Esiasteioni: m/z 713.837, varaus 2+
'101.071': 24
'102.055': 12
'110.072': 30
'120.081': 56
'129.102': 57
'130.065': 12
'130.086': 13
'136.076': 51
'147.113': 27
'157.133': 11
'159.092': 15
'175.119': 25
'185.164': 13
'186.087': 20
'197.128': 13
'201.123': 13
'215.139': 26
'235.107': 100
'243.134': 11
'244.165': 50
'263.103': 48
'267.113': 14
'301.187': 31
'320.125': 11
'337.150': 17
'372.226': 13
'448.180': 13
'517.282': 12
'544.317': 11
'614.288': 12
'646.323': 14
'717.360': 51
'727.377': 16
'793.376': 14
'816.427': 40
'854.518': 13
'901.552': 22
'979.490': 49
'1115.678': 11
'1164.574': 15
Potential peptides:
- DFGQYVAEC[Carbamidomethyl]LPK (prob. 99%)
PTMs: carbamidomethylation on C9 | Theoretical neutral mass: 1425.6599 Da | Matched intensity: 66% | Cleavages seen: 9 of 11 | Protein match: NADH dehydrogenase [ubiquinone] iron-sulfur protein 3, mitochondrial (100121574, A0A7M6UP25) | Position in protein: 63-74 | Observed mass: 1425.659 Da | Residues the ladder does not order: D1-F2, C9-L10
Ions assigned: y1 (147.11), y2 (244.17), y4 (517.28), y5 (646.32), y6 (717.36), y7 (816.43), y8 (979.49), y10 (1164.57), b2 (263.10), b3 (320.13), b4 (448.18), y1-18 (129.10), y1-17 (130.09), a2 (235.11), internal-GQ (186.09), imm. Q (101.07), imm. E (102.06), imm. F (120.08), imm. Y (136.08)

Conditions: Derived from Nasonia vitripennis. Cleaved with trypsin. The peptides were measured on Q Exactive HF.